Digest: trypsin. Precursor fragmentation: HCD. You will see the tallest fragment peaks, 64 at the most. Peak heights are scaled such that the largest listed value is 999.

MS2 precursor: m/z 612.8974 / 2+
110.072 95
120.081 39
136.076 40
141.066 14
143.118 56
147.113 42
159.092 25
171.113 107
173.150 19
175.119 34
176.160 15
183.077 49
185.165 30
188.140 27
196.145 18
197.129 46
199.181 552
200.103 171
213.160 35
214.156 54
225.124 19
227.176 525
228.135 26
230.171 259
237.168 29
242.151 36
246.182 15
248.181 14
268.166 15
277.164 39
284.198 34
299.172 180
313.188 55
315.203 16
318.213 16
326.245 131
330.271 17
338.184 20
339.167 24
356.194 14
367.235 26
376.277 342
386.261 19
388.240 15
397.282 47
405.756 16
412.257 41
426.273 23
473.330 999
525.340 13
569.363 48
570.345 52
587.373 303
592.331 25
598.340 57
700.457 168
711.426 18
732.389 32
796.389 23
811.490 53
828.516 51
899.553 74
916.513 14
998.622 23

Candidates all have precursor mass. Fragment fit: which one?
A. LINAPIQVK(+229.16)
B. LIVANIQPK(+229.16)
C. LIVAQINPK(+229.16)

LIVAQINPK(+229.16), choice C. Ion types: b and y; matched: 4 for A, 8 for B and 11 for C.

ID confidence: very strong, 99%
Peak labels: y1 at 376.277 | y2 at 473.330 | y3 at 587.373 | y4 at 700.457 | y5 at 828.516 | y6 at 899.553 | y7 at 998.622 | b2 at 227.176 | b3 at 326.245 | b4 at 397.282 | b5 at 525.340 | y3-H2O at 569.363 | y3-NH3 at 570.345 | y5-NH3 at 811.490 | a2 at 199.181 | VA-CO internal at 143.118 | VA internal at 171.113 | IV-CO internal at 185.165 | AQ internal at 200.103 | IV internal at 213.160 | QI-CO internal at 214.156 | IN internal at 228.135 | QI internal at 242.151 | IVA internal at 284.198 | VAQ internal at 299.172 | AQI internal at 313.188 | QIN internal at 356.194 | IVAQ internal at 412.257 | tag ion at 230.171